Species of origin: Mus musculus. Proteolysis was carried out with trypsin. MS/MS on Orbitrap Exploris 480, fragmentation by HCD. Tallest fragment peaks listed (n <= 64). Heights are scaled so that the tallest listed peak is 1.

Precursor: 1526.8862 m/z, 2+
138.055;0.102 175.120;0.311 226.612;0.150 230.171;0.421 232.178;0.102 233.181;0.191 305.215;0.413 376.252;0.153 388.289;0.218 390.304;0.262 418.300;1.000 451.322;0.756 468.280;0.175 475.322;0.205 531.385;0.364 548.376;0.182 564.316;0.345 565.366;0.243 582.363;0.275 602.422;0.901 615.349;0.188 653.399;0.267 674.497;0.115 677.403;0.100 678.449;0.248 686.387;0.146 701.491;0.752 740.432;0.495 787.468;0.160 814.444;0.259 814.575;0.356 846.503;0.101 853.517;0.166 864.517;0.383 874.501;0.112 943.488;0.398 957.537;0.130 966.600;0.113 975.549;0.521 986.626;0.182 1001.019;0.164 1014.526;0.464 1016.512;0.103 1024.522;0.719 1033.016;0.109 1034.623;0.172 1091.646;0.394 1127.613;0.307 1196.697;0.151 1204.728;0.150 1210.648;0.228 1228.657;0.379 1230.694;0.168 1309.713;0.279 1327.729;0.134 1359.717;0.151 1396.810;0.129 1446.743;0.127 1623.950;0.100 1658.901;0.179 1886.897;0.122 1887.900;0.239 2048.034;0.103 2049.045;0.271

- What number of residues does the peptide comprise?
  24 amino acid residues.

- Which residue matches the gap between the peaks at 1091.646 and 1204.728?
  With a residue mass of 113.084, leucine or isoleucine (L/I) matches the gap of 113.082.

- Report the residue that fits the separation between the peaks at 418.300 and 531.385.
  A difference of 113.085 is observed; it matches leucine or isoleucine (L/I), residue mass 113.084.

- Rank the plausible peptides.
  [+304.2071]-LIAVIGDEDTVTGFLLGGIGELNK[+304.2071] (confidence 99%)

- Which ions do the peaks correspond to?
  - cleaved tag, 305.22
- a1, 390.30
- b1, 418.30
- y1, 451.32
- b2, 531.39
- y2, 565.37
- b3, 602.42
- y3, 678.45
- b4, 701.49
- b5, 814.58
- y5-H2O, 846.50
- y5, 864.52
- b7, 986.63
- y7, 1034.62
- y8, 1091.65
- y9, 1204.73
- b9, 1230.69
- y23-NH3^2+, 1309.71

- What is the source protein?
  V-type proton ATPase subunit F (Atp6v1f, Q9D1K2), residues 7 to 30.

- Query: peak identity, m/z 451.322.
  The peak at m/z 451.322 is y1: the last residue (K), charge 1+.